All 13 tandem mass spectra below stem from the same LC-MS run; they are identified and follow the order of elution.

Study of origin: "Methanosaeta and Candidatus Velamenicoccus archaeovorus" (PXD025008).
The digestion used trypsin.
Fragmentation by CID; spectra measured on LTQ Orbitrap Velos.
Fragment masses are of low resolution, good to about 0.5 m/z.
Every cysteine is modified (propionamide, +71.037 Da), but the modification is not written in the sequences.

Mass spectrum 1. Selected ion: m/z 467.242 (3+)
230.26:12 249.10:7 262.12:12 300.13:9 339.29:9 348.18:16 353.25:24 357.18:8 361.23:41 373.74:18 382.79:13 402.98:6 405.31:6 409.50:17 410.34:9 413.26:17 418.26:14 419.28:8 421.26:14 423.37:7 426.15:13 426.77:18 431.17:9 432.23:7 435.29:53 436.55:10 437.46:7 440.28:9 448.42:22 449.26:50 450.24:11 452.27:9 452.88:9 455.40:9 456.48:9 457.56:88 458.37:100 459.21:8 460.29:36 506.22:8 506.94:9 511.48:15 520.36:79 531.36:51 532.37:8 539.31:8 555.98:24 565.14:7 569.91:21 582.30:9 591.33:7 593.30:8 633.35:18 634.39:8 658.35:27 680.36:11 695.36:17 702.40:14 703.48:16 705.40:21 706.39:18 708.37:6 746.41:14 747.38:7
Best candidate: THQGSALCAVVSR
Match confidence: 99%
Not ruled out: n/a
Ions assigned:
230.26 12 ?
249.10 7 ?
262.12 12 y2
300.13 9 ?
339.29 9 b7-18^2+ or a3
348.18 16 b7^2+
353.25 24 y6^2+
357.18 8 ?
361.23 41 y3
373.74 18 ?
382.79 13 ?
402.98 6 ?
405.31 6 ?
409.50 17 ?
410.34 9 ?
413.26 17 ?
418.26 14 ?
419.28 8 ?
421.26 14 ?
423.37 7 ?
426.15 13 ?
426.77 18 ?
431.17 9 ?
432.23 7 ?
435.29 53 b8^2+
436.55 10 ?
437.46 7 ?
440.28 9 ?
448.42 22 ?
449.26 50 ?
450.24 11 ?
452.27 9 ?
452.88 9 ?
455.40 9 ?
456.48 9 ?
457.56 88 ?
458.37 100 ?
459.21 8 ?
460.29 36 y4
506.22 8 ?
506.94 9 ?
511.48 15 ?
520.36 79 b10^2+
531.36 51 y5
532.37 8 y5 isotope
539.31 8 ?
555.98 24 ?
565.14 7 ?
569.91 21 b11^2+
582.30 9 b6
591.33 7 ?
593.30 8 ?
633.35 18 ?
634.39 8 ?
658.35 27 ?
680.36 11 ?
695.36 17 b7
702.40 14 ?
703.48 16 ?
705.40 21 y6
706.39 18 ?
708.37 6 ?
746.41 14 ?
747.38 7 ?

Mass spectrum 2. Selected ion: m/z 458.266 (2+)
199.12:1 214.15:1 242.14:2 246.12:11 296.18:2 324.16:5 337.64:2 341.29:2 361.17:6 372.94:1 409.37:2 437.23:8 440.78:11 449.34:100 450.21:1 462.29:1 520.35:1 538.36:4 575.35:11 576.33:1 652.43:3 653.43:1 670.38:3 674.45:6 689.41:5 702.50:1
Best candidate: QLVLTDAR
Match confidence: 99%
Not ruled out: n/a
Ions assigned:
199.12 1 ?
214.15 1 ?
242.14 2 ?
246.12 11 y2
296.18 2 ?
324.16 5 b3-17
337.64 2 y6^2+
341.29 2 ?
361.17 6 y3
372.94 1 ?
409.37 2 ?
437.23 8 b4-17
440.78 11 ?
449.34 100 prec-18^2+
450.21 1 ?
462.29 1 ?
520.35 1 ?
538.36 4 b5-17
575.35 11 y5
576.33 1 y5 isotope
652.43 3 b6-18
653.43 1 ?
670.38 3 b6
674.45 6 y6
689.41 5 ?
702.50 1 ?

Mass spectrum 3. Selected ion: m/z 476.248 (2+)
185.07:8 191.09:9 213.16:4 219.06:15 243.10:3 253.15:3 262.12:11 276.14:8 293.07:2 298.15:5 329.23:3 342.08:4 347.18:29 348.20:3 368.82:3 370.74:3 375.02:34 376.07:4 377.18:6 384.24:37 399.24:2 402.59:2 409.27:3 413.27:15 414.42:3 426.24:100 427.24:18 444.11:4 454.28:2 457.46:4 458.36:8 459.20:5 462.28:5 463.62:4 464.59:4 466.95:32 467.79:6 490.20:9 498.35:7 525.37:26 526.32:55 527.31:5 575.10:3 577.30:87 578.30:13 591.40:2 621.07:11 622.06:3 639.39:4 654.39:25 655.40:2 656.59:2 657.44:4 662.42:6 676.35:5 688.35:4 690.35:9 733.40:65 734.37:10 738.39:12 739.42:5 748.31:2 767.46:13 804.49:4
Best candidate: FAGVSIDSR
Match confidence: 99%
Not ruled out: n/a
Ions assigned:
185.07 8 ?
191.09 9 a2
213.16 4 ?
219.06 15 b2
243.10 3 ?
253.15 3 ?
262.12 11 y2
276.14 8 b3
293.07 2 ?
298.15 5 ?
329.23 3 ?
342.08 4 ?
347.18 29 a4
348.20 3 ?
368.82 3 ?
370.74 3 ?
375.02 34 ?
376.07 4 ?
377.18 6 y3
384.24 37 ?
399.24 2 ?
402.59 2 ?
409.27 3 ?
413.27 15 ?
414.42 3 ?
426.24 100 ?
427.24 18 ?
444.11 4 ?
454.28 2 ?
457.46 4 ?
458.36 8 ?
459.20 5 ?
462.28 5 b5
463.62 4 ?
464.59 4 ?
466.95 32 prec-18^2+
467.79 6 ?
490.20 9 y4
498.35 7 ?
525.37 26 ?
526.32 55 ?
527.31 5 ?
575.10 3 ?
577.30 87 y5
578.30 13 y5 isotope
591.40 2 ?
621.07 11 ?
622.06 3 ?
639.39 4 ?
654.39 25 ?
655.40 2 ?
656.59 2 ?
657.44 4 ?
662.42 6 ?
676.35 5 y6
688.35 4 ?
690.35 9 b7
733.40 65 y7
734.37 10 y7 isotope
738.39 12 ?
739.42 5 ?
748.31 2 ?
767.46 13 ?
804.49 4 y8

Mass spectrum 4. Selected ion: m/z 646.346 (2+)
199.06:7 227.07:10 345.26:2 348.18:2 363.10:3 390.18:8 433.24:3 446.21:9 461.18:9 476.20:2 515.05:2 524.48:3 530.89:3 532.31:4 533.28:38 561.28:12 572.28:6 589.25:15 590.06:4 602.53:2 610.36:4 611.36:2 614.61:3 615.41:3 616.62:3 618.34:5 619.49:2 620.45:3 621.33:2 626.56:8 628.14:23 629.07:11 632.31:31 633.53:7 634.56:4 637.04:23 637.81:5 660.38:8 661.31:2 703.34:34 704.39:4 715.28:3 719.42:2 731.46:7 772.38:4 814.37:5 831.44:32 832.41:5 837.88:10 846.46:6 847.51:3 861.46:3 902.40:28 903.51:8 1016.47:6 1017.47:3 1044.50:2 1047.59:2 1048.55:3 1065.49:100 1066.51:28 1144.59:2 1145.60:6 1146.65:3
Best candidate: IIYAQAADGLEK
Match confidence: 99%
Not ruled out: n/a
Ions assigned:
199.06 7 a2
227.07 10 b2
345.26 2 ?
348.18 2 ?
363.10 3 ?
390.18 8 b3
433.24 3 a4
446.21 9 y4
461.18 9 b4
476.20 2 ?
515.05 2 ?
524.48 3 ?
530.89 3 ?
532.31 4 ?
533.28 38 y10^2+
561.28 12 y5
572.28 6 b5-17
589.25 15 b5
590.06 4 b5 isotope
602.53 2 ?
610.36 4 ?
611.36 2 ?
614.61 3 ?
615.41 3 ?
616.62 3 ?
618.34 5 ?
619.49 2 ?
620.45 3 ?
621.33 2 ?
626.56 8 ?
628.14 23 ?
629.07 11 ?
632.31 31 y6
633.53 7 ?
634.56 4 ?
637.04 23 ?
637.81 5 ?
660.38 8 b6
661.31 2 b6 isotope
703.34 34 y7
704.39 4 y7 isotope
715.28 3 ?
719.42 2 ?
731.46 7 b7
772.38 4 ?
814.37 5 y8-17
831.44 32 y8
832.41 5 y8 isotope
837.88 10 ?
846.46 6 b8
847.51 3 b8 isotope
861.46 3 ?
902.40 28 y9
903.51 8 ?
1016.47 6 b10
1017.47 3 b10 isotope
1044.50 2 ?
1047.59 2 ?
1048.55 3 y10-17
1065.49 100 y10
1066.51 28 y10 isotope
1144.59 2 ?
1145.60 6 b11
1146.65 3 b11 isotope

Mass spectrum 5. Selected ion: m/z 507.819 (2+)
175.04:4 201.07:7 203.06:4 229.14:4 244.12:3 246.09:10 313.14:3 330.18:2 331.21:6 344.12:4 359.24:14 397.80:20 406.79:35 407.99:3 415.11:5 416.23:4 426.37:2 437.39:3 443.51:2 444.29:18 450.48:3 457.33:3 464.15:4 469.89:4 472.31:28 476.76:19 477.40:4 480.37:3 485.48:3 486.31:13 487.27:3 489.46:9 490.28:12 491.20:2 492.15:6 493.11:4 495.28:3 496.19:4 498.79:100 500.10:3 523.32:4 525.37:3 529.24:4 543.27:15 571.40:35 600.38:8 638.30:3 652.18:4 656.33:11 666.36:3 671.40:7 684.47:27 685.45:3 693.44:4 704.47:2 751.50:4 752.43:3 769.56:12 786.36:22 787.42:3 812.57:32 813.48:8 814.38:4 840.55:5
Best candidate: TTQIVILAR
Match confidence: 99%
Not ruled out: n/a
Ions assigned:
175.04 4 ?
201.07 7 ?
203.06 4 b2
229.14 4 y2-17
244.12 3 ?
246.09 10 y2
313.14 3 b3-18
330.18 2 ?
331.21 6 b3
344.12 4 ?
359.24 14 y3
397.80 20 ?
406.79 35 y7^2+
407.99 3 ?
415.11 5 ?
416.23 4 ?
426.37 2 ?
437.39 3 ?
443.51 2 ?
444.29 18 b4
450.48 3 ?
457.33 3 ?
464.15 4 ?
469.89 4 ?
472.31 28 y4
476.76 19 ?
477.40 4 ?
480.37 3 ?
485.48 3 ?
486.31 13 ?
487.27 3 ?
489.46 9 ?
490.28 12 ?
491.20 2 ?
492.15 6 ?
493.11 4 ?
495.28 3 ?
496.19 4 ?
498.79 100 prec-18^2+
500.10 3 ?
523.32 4 ?
525.37 3 b5-18
529.24 4 ?
543.27 15 b5
571.40 35 y5
600.38 8 ?
638.30 3 b6-18
652.18 4 ?
656.33 11 b6
666.36 3 ?
671.40 7 ?
684.47 27 y6
685.45 3 y6 isotope
693.44 4 ?
704.47 2 ?
751.50 4 b7-18
752.43 3 ?
769.56 12 b7
786.36 22 ?
787.42 3 ?
812.57 32 y7
813.48 8 y7 isotope
814.38 4 ?
840.55 5 b8

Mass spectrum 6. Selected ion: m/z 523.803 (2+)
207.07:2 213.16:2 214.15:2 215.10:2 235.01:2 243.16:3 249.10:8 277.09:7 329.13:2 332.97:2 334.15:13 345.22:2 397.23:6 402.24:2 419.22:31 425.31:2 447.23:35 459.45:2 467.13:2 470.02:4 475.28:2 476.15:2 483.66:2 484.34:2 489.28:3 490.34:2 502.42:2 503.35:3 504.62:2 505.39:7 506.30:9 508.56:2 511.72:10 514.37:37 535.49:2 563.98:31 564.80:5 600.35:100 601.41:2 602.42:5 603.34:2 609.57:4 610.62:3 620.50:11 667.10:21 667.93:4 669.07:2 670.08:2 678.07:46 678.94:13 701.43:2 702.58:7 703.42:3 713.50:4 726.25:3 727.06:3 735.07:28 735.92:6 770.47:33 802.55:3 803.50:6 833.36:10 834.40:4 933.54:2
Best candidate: LYGLPGATVR
Match confidence: 99%
Not ruled out: n/a
Ions assigned:
207.07 2 ?
213.16 2 ?
214.15 2 ?
215.10 2 ?
235.01 2 ?
243.16 3 ?
249.10 8 a2
277.09 7 b2
329.13 2 ?
332.97 2 ?
334.15 13 b3
345.22 2 ?
397.23 6 ?
402.24 2 ?
419.22 31 a4
425.31 2 ?
447.23 35 b4
459.45 2 ?
467.13 2 ?
470.02 4 ?
475.28 2 ?
476.15 2 ?
483.66 2 ?
484.34 2 ?
489.28 3 ?
490.34 2 ?
502.42 2 ?
503.35 3 y5
504.62 2 ?
505.39 7 ?
506.30 9 ?
508.56 2 ?
511.72 10 ?
514.37 37 prec-18^2+
535.49 2 ?
563.98 31 ?
564.80 5 ?
600.35 100 y6
601.41 2 ?
602.42 5 ?
603.34 2 ?
609.57 4 ?
610.62 3 ?
620.50 11 ?
667.10 21 ?
667.93 4 ?
669.07 2 ?
670.08 2 ?
678.07 46 ?
678.94 13 ?
701.43 2 ?
702.58 7 ?
703.42 3 ?
713.50 4 y7
726.25 3 ?
727.06 3 ?
735.07 28 ?
735.92 6 ?
770.47 33 y8
802.55 3 ?
803.50 6 ?
833.36 10 ?
834.40 4 ?
933.54 2 ?

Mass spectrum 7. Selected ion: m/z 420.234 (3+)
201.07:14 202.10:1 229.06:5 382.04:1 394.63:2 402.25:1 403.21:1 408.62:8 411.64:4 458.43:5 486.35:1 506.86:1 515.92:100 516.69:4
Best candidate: DIDAIDKEIVK
Match confidence: 90%
Not ruled out: n/a
Ions assigned:
201.07 14 a2
202.10 1 ?
229.06 5 ?
382.04 1 ?
394.63 2 ?
402.25 1 ?
403.21 1 ?
408.62 8 ?
411.64 4 ?
458.43 5 y8^2+
486.35 1 ?
506.86 1 ?
515.92 100 y9^2+
516.69 4 ?

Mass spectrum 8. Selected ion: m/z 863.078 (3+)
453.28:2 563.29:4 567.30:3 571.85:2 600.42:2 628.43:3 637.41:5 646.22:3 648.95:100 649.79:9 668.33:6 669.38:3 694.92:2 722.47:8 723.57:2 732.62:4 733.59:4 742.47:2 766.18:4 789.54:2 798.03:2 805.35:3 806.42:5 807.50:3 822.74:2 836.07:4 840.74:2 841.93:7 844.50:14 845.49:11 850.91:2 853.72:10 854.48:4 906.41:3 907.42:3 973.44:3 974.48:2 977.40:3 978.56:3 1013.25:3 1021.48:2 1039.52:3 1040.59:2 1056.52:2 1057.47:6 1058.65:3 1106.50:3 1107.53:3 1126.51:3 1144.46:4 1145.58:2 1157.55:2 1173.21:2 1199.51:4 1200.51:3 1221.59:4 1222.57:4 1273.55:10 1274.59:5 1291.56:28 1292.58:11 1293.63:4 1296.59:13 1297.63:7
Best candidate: EITQAHYTLSM[+15.9949]PPEEPAISAEEK
Match confidence: 99%
Not ruled out: n/a
Ions assigned:
453.28 2 ?
563.29 4 y5
567.30 3 ?
571.85 2 ?
600.42 2 y11^2+
628.43 3 ?
637.41 5 ?
646.22 3 b11^2+
648.95 100 y12^2+
649.79 9 ?
668.33 6 ?
669.38 3 ?
694.92 2 ?
722.47 8 y13^2+
723.57 2 ?
732.62 4 ?
733.59 4 ?
742.47 2 ?
766.18 4 ?
789.54 2 ?
798.03 2 ?
805.35 3 ?
806.42 5 ?
807.50 3 ?
822.74 2 ?
836.07 4 ?
840.74 2 ?
841.93 7 ?
844.50 14 y8
845.49 11 ?
850.91 2 ?
853.72 10 ?
854.48 4 ?
906.41 3 ?
907.42 3 ?
973.44 3 y9
974.48 2 y9 isotope
977.40 3 ?
978.56 3 ?
1013.25 3 ?
1021.48 2 ?
1039.52 3 b9-18
1040.59 2 b9-18 isotope
1056.52 2 ?
1057.47 6 b9
1058.65 3 ?
1106.50 3 ?
1107.53 3 ?
1126.51 3 b10-18
1144.46 4 b10
1145.58 2 b10 isotope
1157.55 2 ?
1173.21 2 y21^2+
1199.51 4 y11
1200.51 3 y11 isotope
1221.59 4 ?
1222.57 4 ?
1273.55 10 b11-18
1274.59 5 b11-18 isotope
1291.56 28 b11
1292.58 11 b11 isotope
1293.63 4 ?
1296.59 13 y12
1297.63 7 y12 isotope

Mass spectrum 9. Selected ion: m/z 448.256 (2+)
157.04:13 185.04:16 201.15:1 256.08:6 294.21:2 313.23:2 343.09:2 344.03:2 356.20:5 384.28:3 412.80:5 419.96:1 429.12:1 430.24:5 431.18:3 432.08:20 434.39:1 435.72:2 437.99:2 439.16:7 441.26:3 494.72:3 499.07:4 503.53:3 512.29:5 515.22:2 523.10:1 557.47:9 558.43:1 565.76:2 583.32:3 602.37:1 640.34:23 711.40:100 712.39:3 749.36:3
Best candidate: ALAGAAFFK
Match confidence: 99%
Not ruled out: n/a
Ions assigned:
157.04 13 a2
185.04 16 b2
201.15 1 ?
256.08 6 b3
294.21 2 y2
313.23 2 b4
343.09 2 ?
344.03 2 ?
356.20 5 ?
384.28 3 b5
412.80 5 y8^2+
419.96 1 ?
429.12 1 ?
430.24 5 ?
431.18 3 ?
432.08 20 ?
434.39 1 ?
435.72 2 ?
437.99 2 ?
439.16 7 prec-18^2+
441.26 3 y3
494.72 3 ?
499.07 4 ?
503.53 3 ?
512.29 5 y4
515.22 2 ?
523.10 1 ?
557.47 9 ?
558.43 1 ?
565.76 2 ?
583.32 3 y5
602.37 1 b7
640.34 23 y6
711.40 100 y7
712.39 3 y7 isotope
749.36 3 b8

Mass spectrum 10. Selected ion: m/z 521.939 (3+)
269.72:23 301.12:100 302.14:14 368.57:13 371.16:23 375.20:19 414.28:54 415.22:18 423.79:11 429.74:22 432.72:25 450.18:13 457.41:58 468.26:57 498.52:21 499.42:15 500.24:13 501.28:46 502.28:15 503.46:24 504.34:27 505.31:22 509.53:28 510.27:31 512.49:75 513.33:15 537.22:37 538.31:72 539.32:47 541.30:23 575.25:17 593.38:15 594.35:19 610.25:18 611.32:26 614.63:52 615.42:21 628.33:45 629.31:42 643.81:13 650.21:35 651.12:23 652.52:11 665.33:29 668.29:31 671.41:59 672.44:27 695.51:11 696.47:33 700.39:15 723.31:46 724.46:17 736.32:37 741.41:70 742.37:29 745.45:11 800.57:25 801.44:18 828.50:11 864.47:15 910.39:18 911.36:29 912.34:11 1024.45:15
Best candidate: LDSVLTAQAQGDAFK
Match confidence: 99%
Not ruled out: n/a
Ions assigned:
269.72 23 ?
301.12 100 ?
302.14 14 ?
368.57 13 y7^2+
371.16 23 ?
375.20 19 ?
414.28 54 ?
415.22 18 ?
423.79 11 ?
429.74 22 ?
432.72 25 y8^2+
450.18 13 b9^2+
457.41 58 ?
468.26 57 y9^2+
498.52 21 ?
499.42 15 ?
500.24 13 ?
501.28 46 ?
502.28 15 ?
503.46 24 ?
504.34 27 ?
505.31 22 ?
509.53 28 ?
510.27 31 ?
512.49 75 ?
513.33 15 ?
537.22 37 y5
538.31 72 ?
539.32 47 ?
541.30 23 ?
575.25 17 y11^2+
593.38 15 ?
594.35 19 ?
610.25 18 ?
611.32 26 b6-18
614.63 52 ?
615.42 21 ?
628.33 45 ?
629.31 42 ?
643.81 13 ?
650.21 35 ?
651.12 23 ?
652.52 11 ?
665.33 29 y6
668.29 31 y13^2+
671.41 59 ?
672.44 27 ?
695.51 11 ?
696.47 33 ?
700.39 15 b7
723.31 46 ?
724.46 17 ?
736.32 37 y7
741.41 70 ?
742.37 29 ?
745.45 11 ?
800.57 25 ?
801.44 18 ?
828.50 11 b8
864.47 15 y8
910.39 18 ?
911.36 29 ?
912.34 11 ?
1024.45 15 ?

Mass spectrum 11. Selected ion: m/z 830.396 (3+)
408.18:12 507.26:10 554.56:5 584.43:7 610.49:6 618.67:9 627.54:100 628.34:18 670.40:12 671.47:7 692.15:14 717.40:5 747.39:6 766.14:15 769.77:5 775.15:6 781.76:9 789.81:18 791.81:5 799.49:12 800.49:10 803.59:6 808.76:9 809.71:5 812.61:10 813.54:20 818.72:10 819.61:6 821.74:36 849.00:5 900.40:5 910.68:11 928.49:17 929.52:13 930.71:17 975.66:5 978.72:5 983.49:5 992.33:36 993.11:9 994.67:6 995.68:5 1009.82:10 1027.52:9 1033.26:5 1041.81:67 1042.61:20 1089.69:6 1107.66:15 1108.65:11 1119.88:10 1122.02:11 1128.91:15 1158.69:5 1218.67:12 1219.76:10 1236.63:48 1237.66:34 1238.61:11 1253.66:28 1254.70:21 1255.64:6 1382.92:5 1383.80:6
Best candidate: LSGTIGTYSNIEPEVEEYVCSK
Match confidence: 99%
Not ruled out: n/a
Ions assigned:
408.18 12 y3
507.26 10 y4
554.56 5 b11^2+
584.43 7 ?
610.49 6 ?
618.67 9 ?
627.54 100 y10^2+
628.34 18 ?
670.40 12 y5
671.47 7 y5 isotope
692.15 14 y11^2+
717.40 5 ?
747.39 6 ?
766.14 15 ?
769.77 5 ?
775.15 6 ?
781.76 9 b15^2+
789.81 18 ?
791.81 5 ?
799.49 12 y6
800.49 10 ?
803.59 6 ?
808.76 9 ?
809.71 5 ?
812.61 10 ?
813.54 20 ?
818.72 10 ?
819.61 6 ?
821.74 36 ?
849.00 5 y14^2+
900.40 5 ?
910.68 11 b17^2+
928.49 17 y7
929.52 13 ?
930.71 17 y15^2+
975.66 5 ?
978.72 5 ?
983.49 5 ?
992.33 36 b18^2+
993.11 9 ?
994.67 6 b10
995.68 5 ?
1009.82 10 y17^2+
1027.52 9 y8
1033.26 5 ?
1041.81 67 b19^2+
1042.61 20 ?
1089.69 6 b11-18
1107.66 15 b11
1108.65 11 b11 isotope
1119.88 10 ?
1122.02 11 ?
1128.91 15 b20^2+
1158.69 5 ?
1218.67 12 b12-18
1219.76 10 b12-18 isotope
1236.63 48 b12
1237.66 34 b12 isotope
1238.61 11 ?
1253.66 28 y10
1254.70 21 y10 isotope
1255.64 6 ?
1382.92 5 ?
1383.80 6 ?

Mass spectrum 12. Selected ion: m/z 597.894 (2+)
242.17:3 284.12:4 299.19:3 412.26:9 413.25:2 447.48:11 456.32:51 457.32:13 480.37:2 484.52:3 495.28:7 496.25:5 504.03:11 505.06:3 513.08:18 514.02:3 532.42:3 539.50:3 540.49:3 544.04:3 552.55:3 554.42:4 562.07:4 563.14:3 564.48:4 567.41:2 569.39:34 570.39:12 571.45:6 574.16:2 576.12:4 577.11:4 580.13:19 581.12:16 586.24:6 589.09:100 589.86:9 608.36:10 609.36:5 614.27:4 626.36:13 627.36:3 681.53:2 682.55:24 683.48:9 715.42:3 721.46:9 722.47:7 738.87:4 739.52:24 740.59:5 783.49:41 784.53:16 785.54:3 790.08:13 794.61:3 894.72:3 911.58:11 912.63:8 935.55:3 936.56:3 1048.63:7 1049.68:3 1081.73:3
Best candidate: IGLQTLLPVIK
Match confidence: 99%
Not ruled out: n/a
Ions assigned:
242.17 3 y2-18
284.12 4 b3
299.19 3 ?
412.26 9 b4
413.25 2 b4 isotope
447.48 11 y8-18^2+
456.32 51 y4
457.32 13 y4 isotope
480.37 2 ?
484.52 3 ?
495.28 7 b5-18
496.25 5 ?
504.03 11 y9-18^2+
505.06 3 ?
513.08 18 y9^2+
514.02 3 ?
532.42 3 ?
539.50 3 ?
540.49 3 ?
544.04 3 ?
552.55 3 ?
554.42 4 ?
562.07 4 ?
563.14 3 ?
564.48 4 ?
567.41 2 ?
569.39 34 y5
570.39 12 y5 isotope
571.45 6 ?
574.16 2 ?
576.12 4 ?
577.11 4 ?
580.13 19 ?
581.12 16 ?
586.24 6 ?
589.09 100 prec-18^2+
589.86 9 ?
608.36 10 b6-18
609.36 5 ?
614.27 4 ?
626.36 13 b6
627.36 3 b6 isotope
681.53 2 ?
682.55 24 y6
683.48 9 y6 isotope
715.42 3 ?
721.46 9 b7-18
722.47 7 ?
738.87 4 ?
739.52 24 b7
740.59 5 b7 isotope
783.49 41 y7
784.53 16 y7 isotope
785.54 3 ?
790.08 13 ?
794.61 3 ?
894.72 3 ?
911.58 11 y8
912.63 8 y8 isotope
935.55 3 b9
936.56 3 ?
1048.63 7 b10
1049.68 3 b10 isotope
1081.73 3 y10

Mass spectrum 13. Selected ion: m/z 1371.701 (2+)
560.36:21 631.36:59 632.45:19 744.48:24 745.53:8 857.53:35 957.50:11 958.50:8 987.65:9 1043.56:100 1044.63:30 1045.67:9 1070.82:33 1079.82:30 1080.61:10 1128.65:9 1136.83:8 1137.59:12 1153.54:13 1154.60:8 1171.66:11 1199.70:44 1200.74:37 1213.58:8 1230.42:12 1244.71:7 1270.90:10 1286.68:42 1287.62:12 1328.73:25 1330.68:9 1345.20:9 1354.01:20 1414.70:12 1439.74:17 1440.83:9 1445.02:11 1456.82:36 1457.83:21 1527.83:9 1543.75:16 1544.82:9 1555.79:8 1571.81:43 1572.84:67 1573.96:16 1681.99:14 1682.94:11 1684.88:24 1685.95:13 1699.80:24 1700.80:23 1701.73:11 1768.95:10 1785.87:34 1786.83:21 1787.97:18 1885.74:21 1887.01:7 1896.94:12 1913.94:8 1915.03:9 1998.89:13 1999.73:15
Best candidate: GILADDPFQTIDQEGVGELIATGINR
Match confidence: 99%
Not ruled out: n/a
Ions assigned:
560.36 21 y5
631.36 59 y6
632.45 19 y6 isotope
744.48 24 y7
745.53 8 y7 isotope
857.53 35 y8
957.50 11 b9
958.50 8 b9 isotope
987.65 9 ?
1043.56 100 y10
1044.63 30 y10 isotope
1045.67 9 ?
1070.82 33 ?
1079.82 30 y20^2+
1080.61 10 ?
1128.65 9 ?
1136.83 8 ?
1137.59 12 ?
1153.54 13 b11-18
1154.60 8 ?
1171.66 11 b11
1199.70 44 y12
1200.74 37 y12 isotope
1213.58 8 ?
1230.42 12 ?
1244.71 7 ?
1270.90 10 ?
1286.68 42 b12
1287.62 12 b12 isotope
1328.73 25 y13
1330.68 9 ?
1345.20 9 ?
1354.01 20 ?
1414.70 12 b13
1439.74 17 y14-17
1440.83 9 y14-17 isotope
1445.02 11 ?
1456.82 36 y14
1457.83 21 y14 isotope
1527.83 9 ?
1543.75 16 b14
1544.82 9 b14 isotope
1555.79 8 ?
1571.81 43 y15
1572.84 67 ?
1573.96 16 ?
1681.99 14 ?
1682.94 11 ?
1684.88 24 y16
1685.95 13 y16 isotope
1699.80 24 b16
1700.80 23 b16 isotope
1701.73 11 ?
1768.95 10 y17-17
1785.87 34 y17
1786.83 21 y17 isotope
1787.97 18 ?
1885.74 21 b18
1887.01 7 ?
1896.94 12 y18-17
1913.94 8 y18
1915.03 9 y18 isotope
1998.89 13 b19
1999.73 15 b19 isotope